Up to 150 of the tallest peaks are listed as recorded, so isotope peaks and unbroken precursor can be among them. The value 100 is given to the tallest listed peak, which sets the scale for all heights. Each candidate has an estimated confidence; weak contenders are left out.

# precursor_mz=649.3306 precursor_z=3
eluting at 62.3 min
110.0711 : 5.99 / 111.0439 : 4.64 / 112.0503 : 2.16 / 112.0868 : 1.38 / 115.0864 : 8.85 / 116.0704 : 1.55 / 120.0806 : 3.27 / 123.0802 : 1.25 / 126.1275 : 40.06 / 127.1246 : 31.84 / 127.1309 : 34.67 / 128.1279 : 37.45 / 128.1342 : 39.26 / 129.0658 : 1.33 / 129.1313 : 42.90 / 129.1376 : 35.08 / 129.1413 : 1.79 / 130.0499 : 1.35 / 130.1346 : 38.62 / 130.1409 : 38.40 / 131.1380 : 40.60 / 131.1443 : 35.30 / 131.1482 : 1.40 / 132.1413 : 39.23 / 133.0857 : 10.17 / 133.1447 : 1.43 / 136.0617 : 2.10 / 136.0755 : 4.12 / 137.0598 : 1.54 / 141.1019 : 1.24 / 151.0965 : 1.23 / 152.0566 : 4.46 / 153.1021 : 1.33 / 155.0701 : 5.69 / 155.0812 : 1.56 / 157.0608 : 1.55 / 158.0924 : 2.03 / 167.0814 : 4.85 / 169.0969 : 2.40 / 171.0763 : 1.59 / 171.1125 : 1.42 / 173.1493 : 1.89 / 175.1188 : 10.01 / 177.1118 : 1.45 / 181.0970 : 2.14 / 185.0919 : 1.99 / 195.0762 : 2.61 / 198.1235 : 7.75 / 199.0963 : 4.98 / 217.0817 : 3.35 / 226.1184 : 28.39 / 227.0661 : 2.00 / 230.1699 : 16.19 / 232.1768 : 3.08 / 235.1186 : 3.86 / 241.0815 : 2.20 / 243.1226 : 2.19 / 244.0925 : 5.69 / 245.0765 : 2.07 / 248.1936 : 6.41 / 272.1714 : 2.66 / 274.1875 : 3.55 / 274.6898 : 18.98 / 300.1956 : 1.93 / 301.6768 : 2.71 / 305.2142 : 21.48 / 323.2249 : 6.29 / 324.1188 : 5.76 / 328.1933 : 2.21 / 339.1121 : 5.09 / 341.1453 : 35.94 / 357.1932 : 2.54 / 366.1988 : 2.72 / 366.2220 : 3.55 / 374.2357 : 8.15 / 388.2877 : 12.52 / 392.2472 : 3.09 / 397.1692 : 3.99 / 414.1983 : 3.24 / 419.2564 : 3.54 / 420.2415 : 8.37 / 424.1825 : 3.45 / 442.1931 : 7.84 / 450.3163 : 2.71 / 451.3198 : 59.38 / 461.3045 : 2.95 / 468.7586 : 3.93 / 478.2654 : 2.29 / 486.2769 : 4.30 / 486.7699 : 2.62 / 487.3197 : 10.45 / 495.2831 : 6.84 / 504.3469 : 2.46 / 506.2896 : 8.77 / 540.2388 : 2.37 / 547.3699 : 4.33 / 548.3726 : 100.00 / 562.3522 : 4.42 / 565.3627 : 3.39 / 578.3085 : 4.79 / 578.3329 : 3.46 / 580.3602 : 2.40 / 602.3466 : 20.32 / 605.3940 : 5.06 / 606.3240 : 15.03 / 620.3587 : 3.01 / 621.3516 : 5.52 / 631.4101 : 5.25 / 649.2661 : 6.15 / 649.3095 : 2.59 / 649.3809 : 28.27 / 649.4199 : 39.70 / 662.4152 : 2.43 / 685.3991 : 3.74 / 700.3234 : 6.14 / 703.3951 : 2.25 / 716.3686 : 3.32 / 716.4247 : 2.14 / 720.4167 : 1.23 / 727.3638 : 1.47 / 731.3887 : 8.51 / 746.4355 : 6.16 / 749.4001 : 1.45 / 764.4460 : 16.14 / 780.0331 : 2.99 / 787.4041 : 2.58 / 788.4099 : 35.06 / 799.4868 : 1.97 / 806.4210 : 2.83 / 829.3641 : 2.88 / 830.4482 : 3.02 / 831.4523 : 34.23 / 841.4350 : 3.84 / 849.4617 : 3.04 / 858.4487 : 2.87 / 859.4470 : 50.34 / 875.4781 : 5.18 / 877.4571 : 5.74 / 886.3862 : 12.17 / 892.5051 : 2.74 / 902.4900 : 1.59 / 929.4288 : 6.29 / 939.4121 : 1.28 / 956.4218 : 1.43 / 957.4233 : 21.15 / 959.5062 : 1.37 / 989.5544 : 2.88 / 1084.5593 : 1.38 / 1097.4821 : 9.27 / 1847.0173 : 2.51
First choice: (+304.21)-S(+79.97)LDEGAPQDTPK(+304.21), 99%
Modifications: a TMTpro tag on the N-terminus, phosphorylation on S1 and a TMTpro tag on K12
Chemical formula: C68[13C]14H135N16[15N]4O31P
Calculated monoisotopic mass: 1944.9691 Da
Error: +0.5 ppm
Share of listed intensity explained: 68%
Backbone bonds with an ion: 8 of 11
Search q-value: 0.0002
Source protein: RNA exonuclease 1 homolog (Rexo1, Q7TT28)
Location: 487-498
Measured neutral mass: 1944.970 Da
Stretches of unproven order: S1-D3, D9-T10
Fragment assignments: 548.3726: y2; 451.3198: y1; 859.4470: b6-H3PO4; 129.1313: reporter; 131.1380: reporter; 126.1275: reporter; 128.1342: reporter; 132.1413: reporter; 130.1346: reporter; 130.1409: reporter; 128.1279: reporter; 341.1453: int. PQD; 131.1443: reporter; 129.1376: reporter; 788.4099: b5-H3PO4; 127.1309: reporter; 127.1246: reporter; 226.1184: int. PQ; 305.2142: intact tag; 957.4233: b6; 602.3466: b3-H3PO4; 274.6898: y2 2+; 764.4460: y4; 886.3862: b5; 487.3197: b2-H3PO4; 731.3887: b4-H3PO4; 442.1931: int. PQDT; 198.1235: int. PQ-CO; 495.2831: y6 2+; 929.4288: a6; 746.4355: y4-H2O; 700.3234: b3; 244.0925: int. QD; 631.4101: y3-H2O; 875.4781: y5-NH3; 486.2769: y6-H2O 2+; 217.0817: int. DT; 989.5544: y6; 829.3641: b4; 892.5051: y5; 486.7699: y6-NH3 2+; 169.0969: int. AP; 245.0765: int. DE; 227.0661: int. DE-H2O; 129.1413: reporter; 133.1447: reporter; 131.1482: reporter; 1084.5593: b8-H3PO4; 129.0658: int. GA; 939.4121: b6-H2O; 141.1019: int. AP-CO

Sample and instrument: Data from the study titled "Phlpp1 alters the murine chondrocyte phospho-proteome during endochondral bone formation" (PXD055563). Organism: Mus musculus. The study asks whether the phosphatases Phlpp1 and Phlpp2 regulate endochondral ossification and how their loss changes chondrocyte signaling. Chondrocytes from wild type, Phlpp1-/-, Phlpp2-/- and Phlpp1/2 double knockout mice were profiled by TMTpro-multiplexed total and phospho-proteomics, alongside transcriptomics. Recorded for this sample: material: chondrocytes; extract: phosphopeptide enriched (Fe-NTA); fraction: 08. The protein sample was treated with trypsin for digestion. Spectrometer: Orbitrap Fusion Lumos.